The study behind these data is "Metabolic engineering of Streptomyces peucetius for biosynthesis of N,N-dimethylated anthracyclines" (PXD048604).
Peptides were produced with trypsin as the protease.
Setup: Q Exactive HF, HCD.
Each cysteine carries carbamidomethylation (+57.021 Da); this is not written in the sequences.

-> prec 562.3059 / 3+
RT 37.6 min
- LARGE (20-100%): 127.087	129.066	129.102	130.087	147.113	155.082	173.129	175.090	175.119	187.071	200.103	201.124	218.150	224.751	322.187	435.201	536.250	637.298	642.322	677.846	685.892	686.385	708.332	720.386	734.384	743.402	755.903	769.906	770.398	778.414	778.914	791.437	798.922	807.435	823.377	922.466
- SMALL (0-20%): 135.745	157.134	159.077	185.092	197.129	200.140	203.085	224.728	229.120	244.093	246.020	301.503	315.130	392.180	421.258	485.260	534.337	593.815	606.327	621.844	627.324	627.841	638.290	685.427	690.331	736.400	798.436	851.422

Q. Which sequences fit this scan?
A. AGADVEREALRDALAK (99%)

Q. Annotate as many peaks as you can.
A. {"129.066": "b2", "129.102": "y1-18", "130.087": "y1-17", "147.113": "y1", "159.077": "int AD-28", "187.071": "int AD", "200.103": "b3", "200.140": "y2-18", "201.124": "y2-17", "218.150": "y2", "229.120": "int VE", "244.093": "int GAD", "315.130": "b4", "627.841": "y11-17^2", "642.322": "b12^2", "677.846": "b13^2", "685.892": "y12^2", "734.384": "b14^2", "743.402": "y13^2", "769.906": "b15^2", "798.436": "y15-18^2", "798.922": "y15-17^2", "807.435": "y15^2"}

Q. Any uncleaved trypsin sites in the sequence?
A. Yes, 2; the enzyme did not cut after R7 and R11.

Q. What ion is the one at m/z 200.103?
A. The peak at m/z 200.103 is assigned to b3, which represents the first 3 residues (AGA), charge 1+.

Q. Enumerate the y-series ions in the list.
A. y1, y2, y12, y13 and y15.